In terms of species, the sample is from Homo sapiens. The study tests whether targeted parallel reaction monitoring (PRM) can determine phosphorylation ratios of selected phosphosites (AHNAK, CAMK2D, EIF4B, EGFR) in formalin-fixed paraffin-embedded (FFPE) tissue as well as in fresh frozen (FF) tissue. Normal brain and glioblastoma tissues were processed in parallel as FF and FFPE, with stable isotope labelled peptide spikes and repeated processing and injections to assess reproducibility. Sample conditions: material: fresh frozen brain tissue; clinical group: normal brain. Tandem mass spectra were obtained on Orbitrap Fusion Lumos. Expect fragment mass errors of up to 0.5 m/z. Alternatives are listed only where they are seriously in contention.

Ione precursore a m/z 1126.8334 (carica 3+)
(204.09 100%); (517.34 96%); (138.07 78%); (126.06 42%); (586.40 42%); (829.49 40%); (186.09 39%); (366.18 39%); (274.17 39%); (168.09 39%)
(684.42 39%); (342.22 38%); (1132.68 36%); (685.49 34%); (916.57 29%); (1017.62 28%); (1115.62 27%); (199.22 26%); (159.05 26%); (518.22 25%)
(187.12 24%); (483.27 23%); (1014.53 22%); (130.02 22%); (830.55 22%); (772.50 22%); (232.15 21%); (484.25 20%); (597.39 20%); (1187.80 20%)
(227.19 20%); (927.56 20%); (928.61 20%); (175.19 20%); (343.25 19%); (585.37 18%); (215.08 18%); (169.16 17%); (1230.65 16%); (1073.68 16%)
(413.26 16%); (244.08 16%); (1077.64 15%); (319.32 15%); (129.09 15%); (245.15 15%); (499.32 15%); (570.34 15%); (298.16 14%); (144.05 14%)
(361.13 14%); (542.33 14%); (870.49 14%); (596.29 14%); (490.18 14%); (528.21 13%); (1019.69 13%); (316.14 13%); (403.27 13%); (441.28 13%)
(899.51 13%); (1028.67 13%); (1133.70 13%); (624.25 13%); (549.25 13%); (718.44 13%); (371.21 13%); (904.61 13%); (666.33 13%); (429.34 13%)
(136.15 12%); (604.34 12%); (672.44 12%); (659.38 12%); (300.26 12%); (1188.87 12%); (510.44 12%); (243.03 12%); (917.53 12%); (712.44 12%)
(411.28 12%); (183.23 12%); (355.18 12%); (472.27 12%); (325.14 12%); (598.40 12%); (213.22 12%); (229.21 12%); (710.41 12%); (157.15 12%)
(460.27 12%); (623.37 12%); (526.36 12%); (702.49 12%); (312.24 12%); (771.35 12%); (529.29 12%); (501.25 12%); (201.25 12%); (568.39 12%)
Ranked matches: {"LLDVSSSQQDLSSWSSADELDTSGSVS[Phospho]PTSGR": "95%"}
PTMs: phosphorylation on S27 | Elemental formula: C135H217N38O61P | Monoisotopic mass: 3377.4784 Da | Mass error: -0.0 ppm | Share of listed intensity explained: 35% | From protein: Nesprin-1 (SYNE1, Q8NF91) | Position in protein: 8659-8690 | Taxon: Homo sapiens
Peak labels: W immonium 159.05, y1 175.19, b2 227.19, y2 232.15, y3 319.32, b3 342.22, y4-NH3 403.27, b4 441.28, y5-H2O 499.32, b5-H2O 510.44, y5 517.34, y5 M+1 518.22, y6-H3PO4 586.40, b6-H2O 597.39, y6-H2O 666.33, y6 684.42, b7 702.49, y8-H3PO4 772.50, y9-H3PO4 829.49, y8 870.49, y10-H3PO4 916.57, y10-H3PO4 M+1 917.53, y9 927.56, y10 1014.53, y11-H3PO4 1017.62, b10 1073.68, y11 1115.62, b21^2+ 1132.68, y12 1230.65